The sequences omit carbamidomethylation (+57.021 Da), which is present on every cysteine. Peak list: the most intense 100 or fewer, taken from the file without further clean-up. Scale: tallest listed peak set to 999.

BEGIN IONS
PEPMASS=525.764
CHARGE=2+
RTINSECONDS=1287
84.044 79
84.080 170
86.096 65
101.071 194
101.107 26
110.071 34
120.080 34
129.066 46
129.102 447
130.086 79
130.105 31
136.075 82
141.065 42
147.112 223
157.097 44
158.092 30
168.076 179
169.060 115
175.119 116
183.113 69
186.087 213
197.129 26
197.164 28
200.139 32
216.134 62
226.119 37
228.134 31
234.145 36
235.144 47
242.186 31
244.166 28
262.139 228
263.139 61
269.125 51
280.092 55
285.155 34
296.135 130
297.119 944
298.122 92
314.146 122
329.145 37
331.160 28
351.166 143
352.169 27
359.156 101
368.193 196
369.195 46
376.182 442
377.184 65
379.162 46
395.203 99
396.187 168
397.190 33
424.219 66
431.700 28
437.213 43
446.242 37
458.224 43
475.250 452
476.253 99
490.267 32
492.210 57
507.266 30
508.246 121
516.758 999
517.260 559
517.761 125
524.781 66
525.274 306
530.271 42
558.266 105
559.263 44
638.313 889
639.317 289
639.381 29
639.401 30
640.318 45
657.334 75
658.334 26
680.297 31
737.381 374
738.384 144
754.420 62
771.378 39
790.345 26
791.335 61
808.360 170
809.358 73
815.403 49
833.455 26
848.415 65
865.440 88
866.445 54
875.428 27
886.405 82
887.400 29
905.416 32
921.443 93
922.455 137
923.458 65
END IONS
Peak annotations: 516.76: p-H2O++, 297.12: b3-NH3+, 638.31: y5+, 517.26: p-H2O++ 13C, 475.25: y4+, 129.10: y1-H2O+, 376.18: y3+, 737.38: y6+, 639.32: y5+ 13C, 262.14: y2+, 147.11: y1+, 186.09: b2+, 101.07: a1+, 168.08: b2-H2O+, 84.08: imm(K-NH3), 396.19: b4-NH3+, 738.38: y6+ 13C, 922.46: y8+, 296.14: b3-H2O+, 517.76: p-H2O++ 13C2, 314.15: b3+, 169.06: b2-NH3+, 558.27: b5-H2O+, 359.16: y3-NH3+, 476.25: internal-VYVN, 395.20: b4-H2O+, 298.12: b3-NH3+ 13C, 865.44: y7+, 136.08: imm(Y), 886.41: b8-H2O+, 130.09: y1-NH3+, 84.04: imm(Q-NH3), 657.33: b6-H2O+, 424.22: y7-H2O++, 923.46: y8+ 13C, 848.42: y7-NH3+, 377.18: internal-YVN, 263.14: internal-VY, 492.21: internal-YVND, 866.45: y7+ 13C, 235.14: internal-VY-CO, 640.32: y5+ 13C2, 458.22: y4-NH3+, 771.38: b7-H2O+, 329.15: internal-VND, 285.16: internal-GQV, 397.19: b4-NH3+ 13C, 490.27: internal-QVYV, 200.14: internal-QV-CO, 228.13: internal-QV, 130.11: y1-H2O+ 13C, 158.09: a2+, 887.40: b8-H2O+ 13C, 101.11: imm(K), 658.33: b6-H2O+ 13C
Leading candidate: QGQVYVNDK
Posterior probability: 99%
Modifications: none
Formula: C45H71N13O16
Bond coverage: 8 of 8
Precursor neutral mass: 1049.513 Da
Residues the ladder does not order: none
Looks chimeric with: KIQQDFDR (2+, m/z 525.27): 175.12: y1+, 242.19: b2+, 437.21: y3+, 680.30: y5+, 808.36: y6+, 875.43: b7+, 921.44: y7+

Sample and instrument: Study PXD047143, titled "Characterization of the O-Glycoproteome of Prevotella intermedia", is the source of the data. The sample was obtained from Prevotella intermedia ATCC 25611 = DSM 20706. Recorded for this sample: strain: ATCC 25611. Enzyme: trypsin. MS/MS acquired on Orbitrap Fusion Lumos.